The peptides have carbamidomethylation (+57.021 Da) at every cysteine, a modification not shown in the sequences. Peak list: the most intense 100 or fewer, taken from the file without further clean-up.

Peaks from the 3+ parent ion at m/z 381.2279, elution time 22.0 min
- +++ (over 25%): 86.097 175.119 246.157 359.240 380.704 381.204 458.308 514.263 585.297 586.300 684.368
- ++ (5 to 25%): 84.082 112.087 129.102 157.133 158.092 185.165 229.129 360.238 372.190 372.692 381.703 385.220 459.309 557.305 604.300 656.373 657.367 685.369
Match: LRDEAVVLAR - 99%
PTMs: none
Matched intensity: 75%
Backbone bonds with an ion: 7 of 9
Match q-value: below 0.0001
Source protein: Putative acyl-CoA synthetase CCNA_01223 (CCNA_01223, A0A0H3C605)
Residues: 56-65
Protein's organism: Caulobacter vibrioides
Measured neutral mass: 1140.662 Da
Ions assigned:
y1: 175.119
y2: 246.157
y3: 359.240
y4: 458.308
b3: 385.220
b4: 514.263
b5: 585.297
b6: 684.368
y1-NH3: 158.092
y2-NH3: 229.129
a5: 557.305
a6: 656.373
imm(L/I): 86.097
imm(R-NH3): 112.087
y4 M+1: 459.309
b5 M+1: 586.300
b6 M+1: 685.369

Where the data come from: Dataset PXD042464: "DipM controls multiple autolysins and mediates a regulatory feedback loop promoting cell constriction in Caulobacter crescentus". Material from Caulobacter vibrioides was analysed. The peptides come from proteins digested with trypsin. Instrument and fragmentation method: Q Exactive Plus, HCD.